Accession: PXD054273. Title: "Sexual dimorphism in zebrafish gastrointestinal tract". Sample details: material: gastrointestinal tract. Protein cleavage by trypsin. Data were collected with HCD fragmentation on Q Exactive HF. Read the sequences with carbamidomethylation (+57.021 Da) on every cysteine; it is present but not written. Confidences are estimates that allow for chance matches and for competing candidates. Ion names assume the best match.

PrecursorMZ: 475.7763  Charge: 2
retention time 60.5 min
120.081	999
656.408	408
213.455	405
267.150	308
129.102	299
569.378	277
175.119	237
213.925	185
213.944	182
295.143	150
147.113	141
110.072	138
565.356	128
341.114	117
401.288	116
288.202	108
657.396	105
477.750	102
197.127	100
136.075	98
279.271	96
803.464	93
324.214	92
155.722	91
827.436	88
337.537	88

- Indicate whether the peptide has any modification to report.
  No.

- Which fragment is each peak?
  175.119  y1
288.202  y2
401.288  y3
569.378  y5
656.408  y6
803.464  y7
295.143  b2
267.150  a2
120.081  F immonium

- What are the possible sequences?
  FFSPALLR
Confidence in the match: 0.99

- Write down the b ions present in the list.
  b2.

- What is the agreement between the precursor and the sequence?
  Against the calculated m/z of 475.7765, the error is -0.5 ppm.

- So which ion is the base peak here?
  That's F immonium at m/z 120.081, in other words the immonium ion of phenylalanine.